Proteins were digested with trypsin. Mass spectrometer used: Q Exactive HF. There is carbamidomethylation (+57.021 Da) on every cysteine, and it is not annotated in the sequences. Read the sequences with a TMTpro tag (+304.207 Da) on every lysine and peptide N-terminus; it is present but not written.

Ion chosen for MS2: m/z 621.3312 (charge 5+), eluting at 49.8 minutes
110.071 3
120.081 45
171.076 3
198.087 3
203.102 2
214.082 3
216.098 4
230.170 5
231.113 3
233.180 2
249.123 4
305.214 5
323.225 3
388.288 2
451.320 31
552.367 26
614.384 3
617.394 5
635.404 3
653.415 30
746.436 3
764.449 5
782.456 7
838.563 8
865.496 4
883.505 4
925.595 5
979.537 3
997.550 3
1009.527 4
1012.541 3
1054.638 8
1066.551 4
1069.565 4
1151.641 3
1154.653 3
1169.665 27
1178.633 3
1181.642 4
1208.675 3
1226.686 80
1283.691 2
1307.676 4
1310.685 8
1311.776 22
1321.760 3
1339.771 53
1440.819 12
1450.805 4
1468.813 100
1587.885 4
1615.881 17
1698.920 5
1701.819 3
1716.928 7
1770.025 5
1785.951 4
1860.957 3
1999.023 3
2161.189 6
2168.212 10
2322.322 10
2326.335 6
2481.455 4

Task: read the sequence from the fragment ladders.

The precursor sits at m/z 621.3312 with charge 5+, so the neutral mass is 3101.620 Da.

Take water plus a proton (19.018) as the start and read the y series from the C-terminus:
y1 451.320: +432.302 = K(+304.21)
y2 552.367: +101.047 = T
y3 653.415: +101.048 = T
y4 782.456: +129.041 = E
y5 883.505: +101.049 = T
y6 997.550: +114.045 = N
The gap from the last y ion to the whole peptide (MH+) is 2105.08, which corresponds to residues not identified by this step

We read the b series from the N-terminus, starting from a proton (1.007):
b2 838.563: +837.556 = a gap consistent with K(+304.21) + T, after taking off the terminal +304.21
b3 925.595: +87.032 = S
b4 1054.638: +129.043 = E
b5 1169.665: +115.027 = a mass that would fit D
b6 1226.686: +57.021 = G
b7 1339.771: +113.085 = L/I
b8 1468.813: +129.042 = E
b9 1615.881: +147.068 = F
b10 1716.928: +101.047 = T

b 1716.928 plus y 997.550 differs from the neutral mass plus two protons by 389.16 = residues not identified by this step

These steps get as far as [837.556 Da]SE[115.027 Da]GLEFT[389.16 Da]NTETTK, leaving the gaps open. L is written for L/I.

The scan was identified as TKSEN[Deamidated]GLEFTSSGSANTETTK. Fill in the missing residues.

837.556 = [TMTpro]-TK[TMTpro] (calculated 837.557)
115.027 = N[Deamidated] (calculated 115.027)
389.16 = SSGSA (calculated 389.155)
Calculated mass 3101.619 Da; observed 3101.620 Da.

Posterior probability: 0.99
Fragment matches:
451.320 → y1
552.367 → y2
653.415 → y3
782.456 → y4
883.505 → y5
997.550 → y6
838.563 → b2
925.595 → b3
1054.638 → b4
1169.665 → b5
1226.686 → b6
1339.771 → b7
1468.813 → b8
1615.881 → b9
1716.928 → b10
635.404 → y3-H2O
764.449 → y4-H2O
865.496 → y5-H2O
979.537 → y6-H2O
1208.675 → b6-H2O
1321.760 → b7-H2O
1450.805 → b8-H2O
1698.920 → b10-H2O
1785.951 → b11-H2O
1311.776 → a7
1440.819 → a8
1587.885 → a9
198.087 → NT-H2O internal
203.102 → TT internal
216.098 → NT internal
231.113 → FT-H2O internal
249.123 → FT internal
120.081 → imm F
305.214 → intact tag